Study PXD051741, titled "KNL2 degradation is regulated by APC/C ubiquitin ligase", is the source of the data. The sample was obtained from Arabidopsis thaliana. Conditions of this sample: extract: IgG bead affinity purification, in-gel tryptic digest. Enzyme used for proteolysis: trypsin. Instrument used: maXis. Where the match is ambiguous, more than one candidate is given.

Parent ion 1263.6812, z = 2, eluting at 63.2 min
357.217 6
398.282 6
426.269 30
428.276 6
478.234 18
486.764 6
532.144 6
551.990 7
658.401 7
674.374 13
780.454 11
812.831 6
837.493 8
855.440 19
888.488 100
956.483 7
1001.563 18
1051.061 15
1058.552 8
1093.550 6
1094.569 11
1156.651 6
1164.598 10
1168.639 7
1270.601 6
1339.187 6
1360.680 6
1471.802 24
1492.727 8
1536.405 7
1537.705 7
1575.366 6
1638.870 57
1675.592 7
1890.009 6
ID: VVNIPNSMTVLDELLPISIEMAK
Assignment confidence: probable
Mods: none | Theoretical neutral mass: 2525.3485 Da | Mass error: -0.3 ppm | Backbone bonds with an ion: 10 of 22 | Source protein: Trifunctional UDP-glucose 4,6-dehydratase/UDP-4-keto-6-deoxy-D-glucose 3,5-epimerase/UDP-4-keto-L-rhamnose-reductase RHM1 (RHM1, Q9SYM5) | Protein positions: 562-584 | Protein's organism: Arabidopsis thaliana | Neutral mass: 2525.348 Da | Order taken from the database: N3-I4, P5-N6, S7-M8, D12-L14, P16-I19, E20-K23
Peak labels: 426.269 b4 | 478.234 y4 | 855.440 b8 | 888.488 y8 | 956.483 b9 | 1001.563 y9 | 1051.061 y19++ | 1164.598 y21++ | 1168.639 b11 | 1471.802 y13 | 1638.870 b15 | 1890.009 y17